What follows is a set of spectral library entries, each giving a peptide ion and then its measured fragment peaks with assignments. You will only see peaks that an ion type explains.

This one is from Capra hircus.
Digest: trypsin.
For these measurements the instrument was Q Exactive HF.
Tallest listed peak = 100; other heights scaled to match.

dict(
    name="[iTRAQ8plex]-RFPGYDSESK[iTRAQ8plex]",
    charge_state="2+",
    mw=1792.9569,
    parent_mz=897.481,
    peaks={305.209: (14, "tag ion"), 451.314: (14, "y1"), 461.308: (38, "b1"), 520.773: (28, "b6²⁺"), 538.344: (16, "y2"), 580.385: (25, "a2"), 591.348: (25, "b2-NH3"), 608.379: (9, "b2"), 754.421: (20, "y4"), 1023.507: (16, "b6-NH3"), 1040.546: (100, "b6"), 1186.581: (14, "y8"), 1228.616: (16, "a8"), 1256.618: (21, "b8")}
)
ID confidence: very high

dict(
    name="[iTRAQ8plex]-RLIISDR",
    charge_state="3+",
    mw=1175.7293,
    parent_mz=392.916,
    peaks={112.087: (27, "Imm-R-NH3"), 158.093: (21, "y1-NH3"), 175.119: (100, "y1"), 231.158: (49, "b1²⁺"), 273.119: (14, "y2-NH3"), 279.189: (8, "b2-NH3²⁺"), 287.702: (12, "b2²⁺"), 344.243: (23, "b3²⁺"), 377.178: (22, "y3"), 400.784: (11, "b4²⁺"), 490.265: (37, "y4"), 501.811: (10, "b6²⁺"), 557.361: (30, "b2-NH3"), 603.349: (15, "y5"), 687.483: (11, "b3"), 716.442: (13, "y6")}
)
ID confidence: very high

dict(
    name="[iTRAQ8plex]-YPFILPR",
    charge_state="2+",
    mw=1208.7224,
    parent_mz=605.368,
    peaks={175.119: (22, "y1"), 255.146: (34, "y2-NH3"), 272.174: (23, "y2"), 358.213: (35, "internal PFI"), 440.275: (21, "a1"), 468.272: (41, "b1"), 498.342: (12, "y4"), 645.407: (14, "y5"), 742.459: (100, "y6")}
)
ID confidence: very high

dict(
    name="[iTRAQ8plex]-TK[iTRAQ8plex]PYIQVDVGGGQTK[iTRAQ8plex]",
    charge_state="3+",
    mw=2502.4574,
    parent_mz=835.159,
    peaks={101.071: (19, "Imm-Q"), 233.129: (23, "internal PY-CO"), 261.124: (30, "internal PY"), 406.256: (30, "b1"), 419.780: (84, "b2²⁺"), 451.314: (46, "y1"), 534.355: (27, "y2-H2O"), 549.839: (100, "b4²⁺"), 552.362: (39, "y2"), 606.382: (66, "b5²⁺"), 670.410: (90, "b6²⁺"), 777.456: (83, "b8²⁺"), 794.462: (35, "y5"), 838.552: (36, "b2"), 851.483: (68, "y6"), 950.552: (33, "y7"), 1065.582: (28, "y8"), 1164.656: (18, "y9")}
)
ID confidence: very high

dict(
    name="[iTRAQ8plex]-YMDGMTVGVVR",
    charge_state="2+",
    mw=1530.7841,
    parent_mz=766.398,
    peaks={104.053: (9, "Imm-M"), 136.076: (7, "Imm-Y"), 158.092: (8, "y1-NH3"), 175.119: (54, "y1"), 257.161: (15, "y2-NH3"), 274.187: (7, "y2"), 413.251: (6, "y4-NH3"), 430.277: (12, "y4"), 440.278: (13, "a1"), 468.272: (28, "b1"), 529.347: (10, "y5"), 599.317: (6, "b2"), 630.394: (10, "y6"), 714.340: (15, "b3"), 771.361: (10, "b4"), 818.456: (100, "y8"), 902.401: (9, "b5"), 933.483: (20, "y9"), 985.442: (7, "b6-H2O"), 1003.451: (8, "b6"), 1064.523: (34, "y10"), 1159.539: (10, "b8")}
)
ID confidence: very high